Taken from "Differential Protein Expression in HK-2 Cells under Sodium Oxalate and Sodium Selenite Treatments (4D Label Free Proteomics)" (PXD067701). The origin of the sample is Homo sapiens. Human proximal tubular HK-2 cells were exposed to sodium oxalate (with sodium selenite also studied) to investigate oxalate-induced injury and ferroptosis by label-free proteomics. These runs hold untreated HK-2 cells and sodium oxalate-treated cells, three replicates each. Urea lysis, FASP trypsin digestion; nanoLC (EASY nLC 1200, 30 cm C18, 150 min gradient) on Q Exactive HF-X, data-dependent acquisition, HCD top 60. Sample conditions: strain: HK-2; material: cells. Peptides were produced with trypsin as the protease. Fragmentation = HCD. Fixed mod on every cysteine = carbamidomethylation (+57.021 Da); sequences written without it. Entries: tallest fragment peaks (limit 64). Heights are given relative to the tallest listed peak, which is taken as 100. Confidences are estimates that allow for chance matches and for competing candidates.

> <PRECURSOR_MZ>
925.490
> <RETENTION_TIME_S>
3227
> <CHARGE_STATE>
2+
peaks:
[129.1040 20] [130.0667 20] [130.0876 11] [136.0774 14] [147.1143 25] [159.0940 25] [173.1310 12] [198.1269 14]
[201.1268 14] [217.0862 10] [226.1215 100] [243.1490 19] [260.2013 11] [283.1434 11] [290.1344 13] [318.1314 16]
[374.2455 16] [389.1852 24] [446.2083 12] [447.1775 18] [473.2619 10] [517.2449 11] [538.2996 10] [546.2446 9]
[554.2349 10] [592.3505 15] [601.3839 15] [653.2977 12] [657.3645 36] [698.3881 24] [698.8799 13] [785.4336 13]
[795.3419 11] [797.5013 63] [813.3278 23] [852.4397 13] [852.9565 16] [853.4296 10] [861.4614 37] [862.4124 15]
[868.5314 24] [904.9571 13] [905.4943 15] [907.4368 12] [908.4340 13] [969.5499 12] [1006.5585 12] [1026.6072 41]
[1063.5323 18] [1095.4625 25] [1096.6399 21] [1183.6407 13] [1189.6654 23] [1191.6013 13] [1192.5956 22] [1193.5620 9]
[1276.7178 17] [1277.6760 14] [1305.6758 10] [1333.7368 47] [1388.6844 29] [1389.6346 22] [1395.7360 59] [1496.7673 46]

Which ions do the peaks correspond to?
147.1143 y1 +K | 260.2013 y2 +I | 374.2455 y3 +N | 601.3839 y5 +NL | 797.5013 y7 +PV | 868.5314 y8 +A | 1026.6072 y10 +GT | 1189.6654 y11 +Y | 1276.7178 y12 +S | 1333.7368 y13 +G | 1496.7673 y14 +Y | 861.4614 y16²⁺ +PQ | 226.1215 b3 +GAP | 517.2449 b5 +QY | 129.1040 y1-H2O | 130.0876 y1-NH3 | 852.4397 y16-H2O²⁺ | 852.9565 y16-NH3²⁺ | 198.1269 a3 | 389.1852 internal-PQY | 446.2083 internal-PQYG | 136.0774 imm Y

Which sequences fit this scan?
GAPQYGSYGTAPVNLNIK
Chance of being right: 0.99